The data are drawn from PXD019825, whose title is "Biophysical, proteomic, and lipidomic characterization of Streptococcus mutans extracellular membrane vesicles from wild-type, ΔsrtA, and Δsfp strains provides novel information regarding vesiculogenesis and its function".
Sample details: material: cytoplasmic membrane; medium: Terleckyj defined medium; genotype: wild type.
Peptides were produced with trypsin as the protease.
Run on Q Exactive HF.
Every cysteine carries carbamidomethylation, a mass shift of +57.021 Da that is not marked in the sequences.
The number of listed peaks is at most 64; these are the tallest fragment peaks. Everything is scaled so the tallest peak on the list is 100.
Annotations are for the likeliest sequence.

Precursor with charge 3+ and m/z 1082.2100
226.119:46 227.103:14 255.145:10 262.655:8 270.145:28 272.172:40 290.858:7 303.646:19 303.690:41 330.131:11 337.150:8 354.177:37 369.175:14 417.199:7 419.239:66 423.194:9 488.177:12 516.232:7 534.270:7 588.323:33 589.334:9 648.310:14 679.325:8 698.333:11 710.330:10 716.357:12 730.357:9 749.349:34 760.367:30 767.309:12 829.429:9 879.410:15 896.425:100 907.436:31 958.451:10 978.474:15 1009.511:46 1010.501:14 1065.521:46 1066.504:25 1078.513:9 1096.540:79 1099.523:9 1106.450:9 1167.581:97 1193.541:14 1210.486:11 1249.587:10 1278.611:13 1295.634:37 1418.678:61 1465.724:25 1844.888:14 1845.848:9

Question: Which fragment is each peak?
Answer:
272.172  y2 +PR
419.239  y3 +F
534.270  y4 +D
648.310  y5 +N
749.349  y6 +T
896.425  y7 +F
1009.511  y8 +I
1096.540  y9 +S
1167.581  y10 +A
1295.634  y11 +Q
1844.888  y16
829.429  b8
255.145  y2-NH3
879.410  y7-NH3
1278.611  y11-NH3
978.474  y17-NH3^2
270.145  b3-H2O
698.333  b7-H2O
330.131  int. EEA
417.199  int. TSVE

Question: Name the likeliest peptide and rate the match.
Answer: VTSVEEAIEISNKSEYGLQASIFTNDFPR
Confidence: 0.99

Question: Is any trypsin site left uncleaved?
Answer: Missed cleavages: 1; C-terminal to K13.

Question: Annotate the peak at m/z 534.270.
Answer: m/z 534.270 corresponds to y4, i.e. the last 4 residues (DFPR), charge 1+.

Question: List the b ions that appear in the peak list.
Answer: b8.